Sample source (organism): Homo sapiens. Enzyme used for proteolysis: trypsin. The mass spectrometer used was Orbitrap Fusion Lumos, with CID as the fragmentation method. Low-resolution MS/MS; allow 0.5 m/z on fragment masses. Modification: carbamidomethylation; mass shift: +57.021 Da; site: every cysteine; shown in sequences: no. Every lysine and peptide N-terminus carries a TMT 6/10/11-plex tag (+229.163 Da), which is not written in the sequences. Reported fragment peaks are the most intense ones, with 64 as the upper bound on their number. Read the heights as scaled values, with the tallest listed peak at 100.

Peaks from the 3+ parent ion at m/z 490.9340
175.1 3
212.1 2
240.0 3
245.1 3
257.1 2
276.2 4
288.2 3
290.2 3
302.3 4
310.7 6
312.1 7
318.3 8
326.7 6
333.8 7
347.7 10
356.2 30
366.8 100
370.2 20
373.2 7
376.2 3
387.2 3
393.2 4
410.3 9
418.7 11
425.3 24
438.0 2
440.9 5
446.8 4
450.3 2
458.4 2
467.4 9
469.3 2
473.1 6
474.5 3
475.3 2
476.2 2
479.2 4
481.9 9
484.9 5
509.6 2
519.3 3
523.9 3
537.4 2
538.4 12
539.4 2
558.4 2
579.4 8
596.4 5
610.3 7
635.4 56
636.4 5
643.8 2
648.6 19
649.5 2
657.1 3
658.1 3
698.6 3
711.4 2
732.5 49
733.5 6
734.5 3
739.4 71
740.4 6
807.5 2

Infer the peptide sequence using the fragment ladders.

Given a precursor m/z of 490.9340 and a charge of 3+, the neutral mass equals 1469.780 Da.

y ions read from the C-terminal end; the starting point is water plus a proton (19.018):
y1 175.1: +156.1 = R
y2 312.1: +137.0 = H
y3 425.3: +113.2 = L/I
y4 538.4: +113.1 = L/I
y5 635.4: +97.0 = P
y6 732.5: +97.1 = P
Delta mass, final y ion to intact peptide (MH+): 738.3 = a gap (residues unknown)

b series, read from the N-terminus, starting from a proton (1.007):
b1 393.2: +392.2 = Y with the terminal +229.16
b2 579.4: +186.2 = W
b3 739.4: +160.0 = C(+57.02)

The matched peptide is YWCPPLLHR, calculated mass 1469.780 Da. The steps do not tell L from I, so the letters chosen there are not shown by the ladders.

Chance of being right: 0.99
Fragment ions:
y6^2	366.8
b3	739.4
y5	635.4
y6	732.5
y3	425.3
b3^2	370.2
y4	538.4
b4^2	418.7
b5^2	467.4
y5^2	318.3
b2	579.4
y2	312.1
y6 13C	733.5
b3 13C	740.4
y5 13C	636.4
y7^2	446.8
b1	393.2
y1	175.1
a3	711.4
y4 13C	539.4